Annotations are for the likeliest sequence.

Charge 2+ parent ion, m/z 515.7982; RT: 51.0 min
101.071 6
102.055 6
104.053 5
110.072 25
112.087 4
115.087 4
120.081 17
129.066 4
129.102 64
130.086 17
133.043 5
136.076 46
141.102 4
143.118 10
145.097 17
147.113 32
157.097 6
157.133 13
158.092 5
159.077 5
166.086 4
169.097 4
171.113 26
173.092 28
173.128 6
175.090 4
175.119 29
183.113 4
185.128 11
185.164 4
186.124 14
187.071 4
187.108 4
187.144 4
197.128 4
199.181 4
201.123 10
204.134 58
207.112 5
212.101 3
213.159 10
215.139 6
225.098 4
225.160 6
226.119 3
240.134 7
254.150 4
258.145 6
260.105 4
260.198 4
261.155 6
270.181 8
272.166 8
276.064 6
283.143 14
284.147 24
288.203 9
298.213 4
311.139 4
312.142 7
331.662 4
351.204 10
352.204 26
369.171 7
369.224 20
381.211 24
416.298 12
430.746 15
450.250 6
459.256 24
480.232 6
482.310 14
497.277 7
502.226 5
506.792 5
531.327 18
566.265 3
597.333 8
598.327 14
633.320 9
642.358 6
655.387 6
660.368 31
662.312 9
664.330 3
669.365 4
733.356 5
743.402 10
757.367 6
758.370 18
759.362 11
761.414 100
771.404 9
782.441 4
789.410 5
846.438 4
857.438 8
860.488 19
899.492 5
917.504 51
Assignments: 129.102 is y1-18, 147.113 is y1, 531.327 is y4, 130.086 is y1-17, 416.298 is y3, 743.402 is a6, 771.404 is b6, 240.134 is b2-18, 369.171 is b3-18, 258.145 is b2, 102.055 is immonium E, 506.792 is precursor-18^2, 112.087 is immonium R-17, 260.198 is y2
Rank 1: KEELDRLK
Probability: 0.75
Alternatives: KELEDRLK [0.10]

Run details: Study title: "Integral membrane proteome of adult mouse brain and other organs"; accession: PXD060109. Sampled organism(s): Mus musculus. Sample conditions: genotype: wild type; material: kidney; extract: integral membrane fraction (carbonate-extracted); time: adult. Peptides were generated by digestion with trypsin.